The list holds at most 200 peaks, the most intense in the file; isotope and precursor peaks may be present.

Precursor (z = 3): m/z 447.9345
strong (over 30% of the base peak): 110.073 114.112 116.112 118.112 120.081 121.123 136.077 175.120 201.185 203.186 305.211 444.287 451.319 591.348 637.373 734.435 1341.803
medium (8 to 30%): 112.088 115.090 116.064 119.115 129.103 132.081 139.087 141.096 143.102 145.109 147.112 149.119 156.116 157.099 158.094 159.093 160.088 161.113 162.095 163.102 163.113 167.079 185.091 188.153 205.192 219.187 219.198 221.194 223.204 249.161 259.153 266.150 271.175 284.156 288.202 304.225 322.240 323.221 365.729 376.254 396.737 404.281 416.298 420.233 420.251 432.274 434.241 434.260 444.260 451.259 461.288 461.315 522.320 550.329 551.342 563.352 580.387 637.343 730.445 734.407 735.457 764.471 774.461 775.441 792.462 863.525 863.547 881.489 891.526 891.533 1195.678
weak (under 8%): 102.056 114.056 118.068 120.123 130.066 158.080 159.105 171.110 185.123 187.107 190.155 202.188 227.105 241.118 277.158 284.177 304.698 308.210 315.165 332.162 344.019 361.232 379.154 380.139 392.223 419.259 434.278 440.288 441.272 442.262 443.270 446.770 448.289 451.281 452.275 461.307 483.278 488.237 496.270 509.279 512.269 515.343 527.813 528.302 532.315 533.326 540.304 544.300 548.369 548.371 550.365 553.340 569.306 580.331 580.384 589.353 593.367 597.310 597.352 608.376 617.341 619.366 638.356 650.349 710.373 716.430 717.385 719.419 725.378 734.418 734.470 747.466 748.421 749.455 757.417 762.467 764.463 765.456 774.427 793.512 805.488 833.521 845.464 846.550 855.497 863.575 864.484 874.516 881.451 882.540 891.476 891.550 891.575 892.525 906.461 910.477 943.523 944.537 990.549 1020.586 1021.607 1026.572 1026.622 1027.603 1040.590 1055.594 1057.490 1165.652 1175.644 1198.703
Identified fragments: [(112.09, "immonium R-NH3"), (114.11, "reporter"), (116.11, "reporter"), (118.11, "reporter"), (119.12, "reporter"), (121.12, "reporter"), (136.08, "immonium Y"), (158.09, "y1-NH3"), (175.12, "y1"), (271.18, "y2-NH3"), (288.20, "y2"), (304.70, "b2++"), (305.21, "whole tag"), (332.16, "FPS internal"), (396.74, "b4++"), (434.24, "y3-NH3"), (442.26, "precursor-NH3+++"), (451.26, "y3"), (461.32, "b1"), (550.33, "y4"), (580.39, "a2"), (591.35, "b2-NH3"), (608.38, "b2"), (619.37, "y5-H2O"), (637.37, "y5"), (717.39, "y6-NH3"), (734.42, "y6"), (764.47, "a4"), (774.46, "b4-H2O"), (775.44, "b4-NH3"), (792.46, "b4"), (874.52, "b5-NH3"), (881.49, "y7"), (891.53, "b5")]
Plausible peptides:
- [+304.2054]-RFPSVYLR (almost certain, 99%)
Modified residues: an iTRAQ 8-plex tag on the N-terminus | Error: -4.1 ppm | Matched intensity: 37% | Cleavages seen: 7 of 7 | Protein's organism: Felis catus | Precursor neutral mass: 1340.782 Da | Stretches of unproven order: none

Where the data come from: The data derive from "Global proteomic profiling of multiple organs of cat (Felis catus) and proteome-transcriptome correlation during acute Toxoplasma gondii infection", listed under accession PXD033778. In terms of species, the sample is from Felis catus. Protease: trypsin. Spectrometer: TripleTOF 5600.